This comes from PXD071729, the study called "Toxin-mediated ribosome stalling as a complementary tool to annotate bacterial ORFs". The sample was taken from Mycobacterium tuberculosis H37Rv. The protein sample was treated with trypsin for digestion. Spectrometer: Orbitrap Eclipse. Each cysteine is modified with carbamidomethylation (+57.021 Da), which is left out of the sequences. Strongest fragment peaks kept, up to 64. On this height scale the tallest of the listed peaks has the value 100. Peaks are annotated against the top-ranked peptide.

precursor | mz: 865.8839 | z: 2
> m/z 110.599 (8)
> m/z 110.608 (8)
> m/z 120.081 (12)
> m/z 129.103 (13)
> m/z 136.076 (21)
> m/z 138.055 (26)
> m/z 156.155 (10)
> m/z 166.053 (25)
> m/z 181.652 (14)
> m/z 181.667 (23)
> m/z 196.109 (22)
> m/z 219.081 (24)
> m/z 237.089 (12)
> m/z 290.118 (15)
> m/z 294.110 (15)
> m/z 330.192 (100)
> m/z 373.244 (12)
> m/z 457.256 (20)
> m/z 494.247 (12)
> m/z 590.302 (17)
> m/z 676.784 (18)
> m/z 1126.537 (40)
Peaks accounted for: 1126.537 (y9), 219.081 (b2), 290.118 (b3), 129.103 (y1-H2O), 120.081 (imm(F)), 136.076 (imm(Y))
Likeliest peptide: AM(ox)AAEDPEAKEDYFK (prob. 60%)